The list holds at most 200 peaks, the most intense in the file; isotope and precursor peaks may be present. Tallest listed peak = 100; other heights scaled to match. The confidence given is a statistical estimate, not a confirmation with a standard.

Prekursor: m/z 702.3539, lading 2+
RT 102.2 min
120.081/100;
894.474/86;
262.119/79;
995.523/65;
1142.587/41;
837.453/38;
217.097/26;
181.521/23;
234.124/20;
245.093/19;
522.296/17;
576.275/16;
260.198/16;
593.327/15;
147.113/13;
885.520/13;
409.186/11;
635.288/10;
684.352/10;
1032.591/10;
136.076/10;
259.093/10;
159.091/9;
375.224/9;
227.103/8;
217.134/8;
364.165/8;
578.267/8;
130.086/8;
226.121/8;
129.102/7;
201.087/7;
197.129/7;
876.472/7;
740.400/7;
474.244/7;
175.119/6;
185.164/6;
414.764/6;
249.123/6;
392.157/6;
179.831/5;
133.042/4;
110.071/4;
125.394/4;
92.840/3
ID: FNFTGPFAFDLK (prob. 0.99)
Error: +0.8 ppm; Matched intensity: 70%; Taxon: Toxoplasma gondii; Neutral mass: 1402.693 Da; Stretches of unproven order: F1-N2
Ion assignments: 120.081 immonium F | 129.102 y1-18 | 130.086 y1-17 | 147.113 y1 | 234.124 a2 | 245.093 b2-17 | 249.123 FT internal | 260.198 y2 | 262.119 b2 | 375.224 y3 | 392.157 b3-17 | 409.186 b3 | 522.296 y4 | 593.327 y5 | 740.400 y6 | 837.453 y7 | 894.474 y8 | 995.523 y9 | 1142.587 y10

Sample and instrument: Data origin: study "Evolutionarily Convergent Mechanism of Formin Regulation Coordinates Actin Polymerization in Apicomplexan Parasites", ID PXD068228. This sample is of Toxoplasma gondii ME49 origin. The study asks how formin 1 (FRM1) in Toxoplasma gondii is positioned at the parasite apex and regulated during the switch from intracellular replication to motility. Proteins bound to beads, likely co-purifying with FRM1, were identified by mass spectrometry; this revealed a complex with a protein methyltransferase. The sample: strain: ME49; extract: in-gel tryptic digest. The peptides come from proteins digested with trypsin. The mass spectrometer used for acquisition was Orbitrap Eclipse.